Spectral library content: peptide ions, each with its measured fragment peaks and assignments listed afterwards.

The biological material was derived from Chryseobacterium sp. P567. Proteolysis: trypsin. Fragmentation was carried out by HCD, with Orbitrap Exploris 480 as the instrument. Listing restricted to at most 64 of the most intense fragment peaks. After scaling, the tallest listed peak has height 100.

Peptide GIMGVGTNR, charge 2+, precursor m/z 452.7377
picco 110.0710 int. 15
picco 112.0869 int. 4 imm(R-NH3)
picco 115.0866 int. 2
picco 116.0704 int. 2
picco 136.0756 int. 2
picco 143.1178 int. 100 a2
picco 158.0925 int. 5 y1-NH3
picco 159.0765 int. 2 internal GT
picco 161.0745 int. 4 internal MG-CO
picco 171.1127 int. 19 b2
picco 175.1189 int. 18 y1
picco 189.0691 int. 14 internal MG
picco 197.1655 int. 3
picco 202.0776 int. 30
picco 214.1182 int. 2 internal GVG
picco 225.1593 int. 2
picco 228.1337 int. 2
picco 230.1701 int. 16
picco 230.1833 int. 2
picco 235.1192 int. 2
picco 246.0906 int. 2
picco 248.1808 int. 2
picco 255.1093 int. 3
picco 257.1316 int. 5
picco 272.1350 int. 8 y2-NH3
picco 288.1387 int. 2 internal MGV
picco 289.1625 int. 2 y2
picco 302.1518 int. 2 b3
picco 312.1785 int. 2
picco 331.1792 int. 2 a4
picco 345.1978 int. 3
picco 352.2526 int. 2
picco 356.1559 int. 2
picco 359.1740 int. 6 b4
picco 367.1790 int. 2
picco 373.1838 int. 3 y3-NH3
picco 376.2760 int. 8
picco 388.2406 int. 2
picco 390.2095 int. 5 y3
picco 412.1944 int. 4
picco 429.2195 int. 4 y4-H2O
picco 430.2039 int. 7 y4-NH3
picco 430.2499 int. 2
picco 447.2311 int. 54 y4
picco 503.2653 int. 6
picco 513.3342 int. 2
picco 539.3400 int. 2
picco 546.2994 int. 20 y5
picco 548.2526 int. 2
picco 561.3201 int. 4
picco 568.2837 int. 3
picco 585.3112 int. 3 y6-H2O
picco 586.2935 int. 6 y6-NH3
picco 603.3208 int. 99 y6
picco 616.3404 int. 2
picco 716.3518 int. 2 y7-H2O
picco 717.3343 int. 4 y7-NH3
picco 734.3610 int. 62 y7
picco 746.4090 int. 2
picco 747.4006 int. 4
picco 748.3905 int. 4
picco 750.3954 int. 3
picco 751.3907 int. 3
picco 883.5297 int. 2
Confidence: very high, 99%